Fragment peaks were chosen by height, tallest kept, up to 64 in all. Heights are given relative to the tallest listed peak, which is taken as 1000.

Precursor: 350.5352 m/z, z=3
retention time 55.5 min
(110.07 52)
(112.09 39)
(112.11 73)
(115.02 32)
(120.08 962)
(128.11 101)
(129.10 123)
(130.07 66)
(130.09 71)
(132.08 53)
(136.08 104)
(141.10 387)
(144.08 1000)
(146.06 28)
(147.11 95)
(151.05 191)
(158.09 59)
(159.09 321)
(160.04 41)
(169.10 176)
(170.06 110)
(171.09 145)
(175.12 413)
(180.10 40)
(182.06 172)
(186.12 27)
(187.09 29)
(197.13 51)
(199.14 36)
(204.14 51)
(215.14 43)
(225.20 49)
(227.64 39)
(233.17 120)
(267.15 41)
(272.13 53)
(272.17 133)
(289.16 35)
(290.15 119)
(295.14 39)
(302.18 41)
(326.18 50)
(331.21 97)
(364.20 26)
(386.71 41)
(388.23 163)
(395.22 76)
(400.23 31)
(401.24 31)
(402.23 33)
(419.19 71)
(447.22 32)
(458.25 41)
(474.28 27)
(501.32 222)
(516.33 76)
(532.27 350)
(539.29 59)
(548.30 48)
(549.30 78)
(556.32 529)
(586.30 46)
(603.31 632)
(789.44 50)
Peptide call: FLWSK[+57.0215]GVR
Assignment confidence: 40%
Other candidates: other (confidence 60%)
Neutral mass: 1048.584 Da
Annotation: 175.12 y(1) +R | 331.21 y(3) +GV | 516.33 y(4) +K[+57.0215] | 302.18 y(5)(2+) +S | 789.44 y(6) +W | 395.22 y(6)(2+) | 158.09 y(1)-NH3 | 386.71 y(6)-NH3(2+) | 233.17 a(2) | 112.09 immonium R-NH3 | 120.08 immonium F | 159.09 immonium W

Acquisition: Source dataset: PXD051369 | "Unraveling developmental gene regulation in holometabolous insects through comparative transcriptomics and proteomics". Organism of origin: Bombyx mori. Sample details: material: whole animal; time: pupa, day 3 post-pupation; stage: pupa. Protein digestion was performed with trypsin. Precursors were fragmented using HCD; instrument: Orbitrap Exploris 480.